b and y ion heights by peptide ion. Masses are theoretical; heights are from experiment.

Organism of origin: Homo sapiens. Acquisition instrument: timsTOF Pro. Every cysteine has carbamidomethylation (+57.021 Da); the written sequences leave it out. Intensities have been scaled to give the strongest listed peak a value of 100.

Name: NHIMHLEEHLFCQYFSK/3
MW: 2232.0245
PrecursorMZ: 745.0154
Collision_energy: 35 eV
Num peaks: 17
234.145 53 y2
381.213 74 y3
496.234 60 b4
502.735 77 b8++
627.806 42 b10++
633.293 58 b5
679.814 100 y10++
744.335 88 y11++
746.377 42 b6
832.366 50 y6
869.406 50 y13++
875.419 73 b7
926.917 62 b14++
934.927 40 y14++
979.434 25 y7
991.469 48 y15++
1092.518 37 y8

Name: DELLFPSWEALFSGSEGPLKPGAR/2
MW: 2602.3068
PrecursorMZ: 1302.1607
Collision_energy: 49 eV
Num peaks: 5
245.077 85 b2
358.161 47 b3
471.245 74 b4
795.484 100 y8
1302.680 97 y13

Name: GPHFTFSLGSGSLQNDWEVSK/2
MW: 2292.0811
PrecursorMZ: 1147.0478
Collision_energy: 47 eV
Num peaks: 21
292.140 89 b3
439.209 33 b4
462.256 53 y4
540.257 100 b5
648.335 23 y5
687.325 26 b6
763.362 19 y6
774.357 35 b7
877.405 27 y7
887.441 12 b8
944.462 4 b9
1005.464 20 y8
1031.495 27 b10
1088.516 19 b11
1205.580 8 y10
1262.601 17 y11
1288.632 10 b13
1349.633 19 y12
1406.655 26 y13
1519.739 37 y14
1606.771 19 y15

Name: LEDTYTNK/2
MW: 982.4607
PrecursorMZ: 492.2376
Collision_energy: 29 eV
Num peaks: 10
243.134 13 b2
261.156 13 y2
358.161 26 b3
362.203 19 y3
459.209 14 b4
525.267 31 y4
626.314 42 y5
723.320 13 b6
741.341 100 y6
870.384 73 y7

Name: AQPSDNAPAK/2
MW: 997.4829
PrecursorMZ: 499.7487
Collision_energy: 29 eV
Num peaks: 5
315.203 100 y3
500.283 26 y5
615.310 98 y6
702.342 76 y7
799.394 93 y8

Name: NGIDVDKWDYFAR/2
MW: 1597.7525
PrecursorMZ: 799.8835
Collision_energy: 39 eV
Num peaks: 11
246.156 75 y2
400.183 30 b4
499.251 44 b5
556.288 100 y4
671.315 39 y5
857.394 25 y6
985.489 57 y7
1043.479 11 b9
1100.516 43 y8
1199.584 33 y9
1314.611 49 y10

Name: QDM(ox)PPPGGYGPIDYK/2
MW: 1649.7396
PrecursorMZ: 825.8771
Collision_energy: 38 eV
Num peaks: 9
391.128 66 b3
425.203 45 y3
538.287 100 y4
585.234 64 b5
692.361 43 y6
912.446 56 y8
1066.520 68 y10
1163.573 35 y11
1260.626 44 y12

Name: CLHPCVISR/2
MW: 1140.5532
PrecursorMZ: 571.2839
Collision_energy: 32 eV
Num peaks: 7
411.181 51 b3
474.303 42 y4
634.334 41 y5
668.264 55 b5
731.387 100 y6
767.333 13 b6
868.446 41 y7

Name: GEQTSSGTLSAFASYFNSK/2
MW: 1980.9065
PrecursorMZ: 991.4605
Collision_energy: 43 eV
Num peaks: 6
416.178 49 b4
647.263 54 b7
948.427 100 b10
963.457 11 y8
1019.464 75 b11
1034.494 90 y9

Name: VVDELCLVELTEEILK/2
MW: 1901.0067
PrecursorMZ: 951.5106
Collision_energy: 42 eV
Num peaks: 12
443.214 40 b4
502.324 56 y4
556.298 51 b5
631.366 100 y5
716.328 34 b6
732.414 32 y6
829.412 32 b7
845.498 48 y7
928.481 27 b8
974.540 31 y8
1186.693 48 y10
1346.724 28 y11

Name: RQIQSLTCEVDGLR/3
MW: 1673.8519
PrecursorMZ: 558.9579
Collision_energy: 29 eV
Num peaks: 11
345.224 74 y3
398.251 51 b3
460.251 41 y4
526.310 49 b4
559.320 41 y5
613.342 51 b5
688.362 34 y6
726.426 28 b6
827.473 34 b7
848.393 47 y7
949.441 100 y8

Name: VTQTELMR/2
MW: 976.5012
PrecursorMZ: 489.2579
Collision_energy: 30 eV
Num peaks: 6
419.243 24 y3
548.286 38 y4
559.272 26 b5
649.334 88 y5
777.392 100 y6
878.440 77 y7

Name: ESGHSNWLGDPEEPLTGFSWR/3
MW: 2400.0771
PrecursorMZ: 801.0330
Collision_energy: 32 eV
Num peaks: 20
482.256 100 y8++
542.228 68 b10++
546.777 66 y9++
590.755 48 b11++
595.299 27 y4
612.237 34 b6
652.320 46 y5
659.825 38 y11++
719.797 75 b13++
745.849 73 y13++
753.368 77 y6
798.317 64 b7
866.452 20 y7
911.401 44 b8
963.505 80 y8
968.422 38 b9
1083.449 33 b10
1092.547 30 y9
1309.544 33 b12
1438.587 21 b13